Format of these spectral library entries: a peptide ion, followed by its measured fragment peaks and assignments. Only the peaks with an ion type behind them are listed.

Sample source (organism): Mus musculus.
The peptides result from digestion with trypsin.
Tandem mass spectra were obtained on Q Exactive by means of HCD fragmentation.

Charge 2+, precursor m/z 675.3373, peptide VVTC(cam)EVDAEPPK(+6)
    153.1331:45 [y1]
    171.1490:672 [a2]
    173.1285:282 [VT-28 internal]
    199.1439:376 [b2]
    201.1230:107 [VT internal]
    229.1176:25 [EV internal]
    234.0897:26 [TC(cam)-28 internal]
    250.1848:142 [y2]
    262.0856:196 [TC(cam) internal]
    329.2271:37 [y3-18]
    347.2384:999 [y3]
    389.1479:33 [C(cam)EV internal]
    391.1267:51 [TC(cam)E internal]
    458.2710:30 [y4-18]
    476.2802:32 [y4]
    525.7409:46 [y9^2+]
    547.3167:29 [y5]
    616.7902:43 [y11-18^2+]
    662.3474:100 [y6]
    761.4155:77 [y7]
    890.4556:250 [y8]
    1050.4761:151 [y9]
    1151.5378:271 [y10]
Match confidence: 0.99

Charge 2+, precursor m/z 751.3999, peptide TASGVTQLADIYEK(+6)
    136.0759:75 [immonium Y]
    136.1060:40 [y1-17]
    145.0967:623 [a2]
    153.1327:88 [y1]
    173.0916:590 [b2]
    183.1119:40 [VT-18 internal]
    201.1224:76 [VT internal]
    216.0979:55 [ASG internal]
    226.1162:42 [SGV-18 internal]
    230.1130:209 [TQ internal]
    244.1291:74 [SGV internal]
    258.1445:58 [GVT internal]
    260.1237:89 [b3]
    264.1649:76 [y2-18]
    282.1755:87 [y2]
    299.1334:328 [b4-18]
    317.1447:216 [b4]
    345.1767:58 [SGVT internal]
    388.2202:262 [a5]
    398.2026:155 [b5-18]
    416.2130:176 [b5]
    445.2383:390 [y3]
    558.3187:272 [y4]
    673.3432:225 [y5]
    744.3884:443 [y6]
    857.4686:467 [y7]
    968.5042:82 [y8-17]
    1086.5730:999 [y9]
    1242.6531:176 [y11]
Match confidence: 0.99

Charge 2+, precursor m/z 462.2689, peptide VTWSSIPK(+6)
    70.0657:324 [immonium P]
    72.0813:999 [immonium V]
    74.0603:49 [immonium T]
    86.0968:309 [immonium L/I]
    135.1223:79 [y1-18]
    153.1328:55 [y1]
    159.0912:225 [immonium W]
    173.1280:493 [a2]
    183.1127:72 [b2-18]
    201.1227:250 [b2]
    232.1740:74 [y2-18]
    250.1850:584 [y2]
    343.1374:112 [WSS-18 internal]
    353.6957:66 [y6-17^2+]
    361.1498:18 [WSS internal]
    403.7277:27 [y7-18^2+]
    404.2226:30 [y7-17^2+]
    456.2234:63 [b4-18]
    537.3328:148 [y5]
    723.4095:224 [y6]
    824.4596:101 [y7]
Match confidence: 0.99